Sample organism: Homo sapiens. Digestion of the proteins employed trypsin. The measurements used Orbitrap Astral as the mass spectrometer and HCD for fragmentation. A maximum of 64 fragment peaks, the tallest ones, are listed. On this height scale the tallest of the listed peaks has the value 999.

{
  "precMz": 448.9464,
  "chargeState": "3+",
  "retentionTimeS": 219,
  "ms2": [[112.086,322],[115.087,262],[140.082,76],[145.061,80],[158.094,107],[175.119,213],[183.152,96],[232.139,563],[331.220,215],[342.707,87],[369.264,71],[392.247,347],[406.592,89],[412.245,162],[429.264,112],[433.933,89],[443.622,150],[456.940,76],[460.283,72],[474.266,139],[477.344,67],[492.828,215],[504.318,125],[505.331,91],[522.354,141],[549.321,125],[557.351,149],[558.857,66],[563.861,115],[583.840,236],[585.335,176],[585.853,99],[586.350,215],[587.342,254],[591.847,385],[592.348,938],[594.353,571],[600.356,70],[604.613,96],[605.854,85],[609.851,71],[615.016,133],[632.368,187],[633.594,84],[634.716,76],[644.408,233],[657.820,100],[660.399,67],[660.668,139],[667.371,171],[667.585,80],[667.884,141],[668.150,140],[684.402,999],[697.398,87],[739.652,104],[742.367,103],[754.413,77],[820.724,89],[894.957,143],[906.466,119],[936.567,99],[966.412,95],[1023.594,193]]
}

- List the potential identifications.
  (+304.21)-SIRPLLEGR
Assignment confidence: almost certain, 99%
Alternatives: none found

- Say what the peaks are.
  112.086 -> imm. R-NH3 | 158.094 -> y1-NH3 | 175.119 -> y1 | 232.139 -> y2 | 331.220 -> b3^2 | 342.707 -> y6^2 | 392.247 -> b1 | 412.245 -> y7-NH3^2 | 474.266 -> y4 | 492.828 -> b6^2 | 505.331 -> b2 | 557.351 -> b7^2 | 585.853 -> b8^2 | 587.342 -> y5 | 644.408 -> b3-NH3 | 667.371 -> y6-NH3 | 684.402 -> y6 | 936.567 -> y8-NH3

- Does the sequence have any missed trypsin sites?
  Zero.

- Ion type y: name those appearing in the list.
  y1, y2, y4, y5 and y6.